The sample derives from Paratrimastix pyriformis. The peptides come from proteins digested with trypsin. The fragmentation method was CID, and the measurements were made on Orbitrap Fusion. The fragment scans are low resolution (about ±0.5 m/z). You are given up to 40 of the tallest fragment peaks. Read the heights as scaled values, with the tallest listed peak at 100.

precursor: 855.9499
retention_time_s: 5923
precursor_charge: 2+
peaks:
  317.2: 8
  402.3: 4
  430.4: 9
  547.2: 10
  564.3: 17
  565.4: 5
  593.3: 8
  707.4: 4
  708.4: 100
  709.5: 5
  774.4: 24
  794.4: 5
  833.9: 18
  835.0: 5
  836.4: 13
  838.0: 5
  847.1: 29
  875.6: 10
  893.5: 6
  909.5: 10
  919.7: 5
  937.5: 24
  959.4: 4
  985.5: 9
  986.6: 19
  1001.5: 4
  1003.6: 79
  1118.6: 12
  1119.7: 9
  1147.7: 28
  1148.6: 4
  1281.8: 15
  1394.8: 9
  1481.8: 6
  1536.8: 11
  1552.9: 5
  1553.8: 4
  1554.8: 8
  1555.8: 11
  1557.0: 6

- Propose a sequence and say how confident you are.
    [TMT6plex]-SLYDQTPLPYER: 99%

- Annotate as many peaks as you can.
  708.4: b4 | 1003.6: y8 | 847.1: precursor-H2O++ | 1147.7: b8 | 937.5: b6 | 774.4: y6 | 986.6: y8-NH3 | 564.3: y4 | 1281.8: y10 | 836.4: b5 | 1118.6: y9 | 1536.8: b11 | 909.5: a6 | 547.2: y4-NH3 | 875.6: y7 | 430.4: b2 | 1394.8: y11 | 985.5: y8-H2O | 1119.7: y9 M+1 | 593.3: b3 | 317.2: b1 | 919.7: b6-H2O | 709.5: b4 M+1 | 1148.6: b8 M+1 | 402.3: a2

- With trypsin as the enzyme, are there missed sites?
  No.